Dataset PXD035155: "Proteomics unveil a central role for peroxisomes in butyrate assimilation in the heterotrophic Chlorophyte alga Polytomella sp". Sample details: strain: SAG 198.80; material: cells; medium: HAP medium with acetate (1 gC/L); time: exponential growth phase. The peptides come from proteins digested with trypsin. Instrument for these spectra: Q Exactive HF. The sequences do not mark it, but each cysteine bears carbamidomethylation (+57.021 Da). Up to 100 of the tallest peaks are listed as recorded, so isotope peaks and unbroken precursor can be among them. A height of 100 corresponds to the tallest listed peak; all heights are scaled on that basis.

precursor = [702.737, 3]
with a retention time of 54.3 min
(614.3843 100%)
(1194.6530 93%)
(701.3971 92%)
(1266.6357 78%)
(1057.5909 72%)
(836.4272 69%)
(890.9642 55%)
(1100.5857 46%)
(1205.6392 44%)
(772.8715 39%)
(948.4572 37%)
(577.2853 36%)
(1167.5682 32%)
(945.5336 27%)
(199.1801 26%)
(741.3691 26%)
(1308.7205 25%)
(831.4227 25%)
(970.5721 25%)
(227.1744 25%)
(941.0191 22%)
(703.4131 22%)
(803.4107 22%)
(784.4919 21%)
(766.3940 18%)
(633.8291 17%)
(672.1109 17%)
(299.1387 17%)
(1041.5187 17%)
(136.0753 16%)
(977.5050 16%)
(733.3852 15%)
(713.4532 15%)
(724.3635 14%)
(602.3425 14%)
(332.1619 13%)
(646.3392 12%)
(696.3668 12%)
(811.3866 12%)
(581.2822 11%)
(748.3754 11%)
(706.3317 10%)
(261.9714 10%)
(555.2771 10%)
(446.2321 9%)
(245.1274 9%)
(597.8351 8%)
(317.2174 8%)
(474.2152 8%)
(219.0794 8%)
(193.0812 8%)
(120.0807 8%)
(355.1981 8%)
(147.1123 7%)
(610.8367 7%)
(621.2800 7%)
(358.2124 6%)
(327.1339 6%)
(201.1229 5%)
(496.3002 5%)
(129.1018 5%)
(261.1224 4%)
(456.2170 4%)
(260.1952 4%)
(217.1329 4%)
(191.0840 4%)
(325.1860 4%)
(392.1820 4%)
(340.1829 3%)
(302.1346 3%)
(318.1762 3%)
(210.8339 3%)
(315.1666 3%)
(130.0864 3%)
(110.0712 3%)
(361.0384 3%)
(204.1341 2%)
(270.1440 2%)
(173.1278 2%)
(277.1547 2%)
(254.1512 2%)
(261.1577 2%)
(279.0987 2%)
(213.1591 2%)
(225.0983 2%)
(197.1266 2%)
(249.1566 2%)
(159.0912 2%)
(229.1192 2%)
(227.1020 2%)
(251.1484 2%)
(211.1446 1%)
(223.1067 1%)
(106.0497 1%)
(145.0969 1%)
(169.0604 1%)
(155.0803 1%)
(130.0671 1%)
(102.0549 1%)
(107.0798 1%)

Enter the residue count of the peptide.
Length: 20 residues.

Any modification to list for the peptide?
No reportable modification.

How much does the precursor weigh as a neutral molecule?
2105.189 Da, i.e. (m/z − 1.00728) × 3.

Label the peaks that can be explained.
147.1123  y1 +K
260.1952  y2 +I
317.2174  y3 +G
614.3843  y6 +PSL
713.4532  y7 +V
784.4919  y8 +A
970.5721  y9 +W
1057.5909  y10 +S
1194.6530  y11 +H
597.8351  y11^2
890.9642  y17^2
227.1744  b2 +LL
129.1018  y1-18
130.0864  y1-17
199.1801  a2
302.1346  int SDV
355.1981  int AVPS
110.0712  H immonium
159.0912  W immonium

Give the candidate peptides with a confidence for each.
{"LLVTASDVIHSWAVPSLGIK": "firm"}

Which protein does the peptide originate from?
cytochrome-c oxidase (PPAR00522_LOCUS13864, A0A7S0V6V7, Polytomella parva), residues 106 to 125; the same sequence is also encoded elsewhere (other genes: 1).